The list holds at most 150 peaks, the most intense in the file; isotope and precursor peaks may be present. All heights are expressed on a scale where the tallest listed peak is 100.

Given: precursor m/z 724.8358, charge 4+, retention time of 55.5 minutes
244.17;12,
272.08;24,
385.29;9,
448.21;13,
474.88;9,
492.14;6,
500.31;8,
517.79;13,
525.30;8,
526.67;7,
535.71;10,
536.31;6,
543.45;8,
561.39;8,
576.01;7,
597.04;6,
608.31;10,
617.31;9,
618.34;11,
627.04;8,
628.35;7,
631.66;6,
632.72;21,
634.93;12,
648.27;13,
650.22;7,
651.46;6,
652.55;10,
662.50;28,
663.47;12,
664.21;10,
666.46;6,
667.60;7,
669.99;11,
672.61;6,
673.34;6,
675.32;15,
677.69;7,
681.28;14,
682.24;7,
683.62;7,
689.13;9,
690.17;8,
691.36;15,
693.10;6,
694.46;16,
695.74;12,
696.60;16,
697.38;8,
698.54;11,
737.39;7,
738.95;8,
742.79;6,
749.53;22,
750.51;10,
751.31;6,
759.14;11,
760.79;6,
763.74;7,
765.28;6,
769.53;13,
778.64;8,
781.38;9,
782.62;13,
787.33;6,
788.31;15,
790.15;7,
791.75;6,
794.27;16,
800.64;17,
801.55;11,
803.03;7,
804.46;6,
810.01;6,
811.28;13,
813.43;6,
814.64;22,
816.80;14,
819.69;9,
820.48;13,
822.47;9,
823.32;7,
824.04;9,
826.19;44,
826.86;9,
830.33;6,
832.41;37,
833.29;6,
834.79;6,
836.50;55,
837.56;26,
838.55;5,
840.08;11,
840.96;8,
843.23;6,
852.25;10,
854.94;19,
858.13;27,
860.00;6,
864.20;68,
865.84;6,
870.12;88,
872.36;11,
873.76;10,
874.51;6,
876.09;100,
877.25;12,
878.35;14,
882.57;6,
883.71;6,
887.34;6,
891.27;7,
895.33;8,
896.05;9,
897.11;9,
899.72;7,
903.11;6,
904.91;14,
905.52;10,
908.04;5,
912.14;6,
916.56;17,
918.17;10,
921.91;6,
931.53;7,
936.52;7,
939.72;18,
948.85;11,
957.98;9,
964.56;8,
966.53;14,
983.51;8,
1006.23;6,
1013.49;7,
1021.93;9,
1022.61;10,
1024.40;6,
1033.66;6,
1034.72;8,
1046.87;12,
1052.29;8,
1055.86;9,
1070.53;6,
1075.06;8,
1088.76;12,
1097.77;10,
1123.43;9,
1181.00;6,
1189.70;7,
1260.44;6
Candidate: DGVLDSVTDQDSKDSTYSM[+15.9949]SSTLSLTK (confidence 0.99)
Molecular formula: C118H194N30O52S
Explained intensity: 23%
Bonds covered: 12 of 26
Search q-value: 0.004
Measured neutral mass: 2895.314 Da
Order not shown by the fragments: D1-V3, S6-T8, D9-T16, S24-K27
What each peak is: 244.17: a3, 272.08: b3, 385.29: b4, 448.21: y4, 500.31: b5, 561.39: y5, 662.50: y6, 663.47: y6 iso1, 749.53: y7, 750.51: y7 iso1, 787.33: b8, 832.41: b16²⁺, 836.50: y8, 837.56: y8 iso1, 876.09: y24³⁺, 966.53: y9-NH3, 983.51: y9, 1013.49: b10-NH3, 1055.86: y19²⁺, 1070.53: y10

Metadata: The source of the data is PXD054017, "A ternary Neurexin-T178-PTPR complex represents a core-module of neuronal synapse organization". The study's record names Mus musculus and Rattus norvegicus. For digestion, trypsin was used. MS2 fragmentation method: CID. MS2 resolution: low (0.5 m/z tolerance).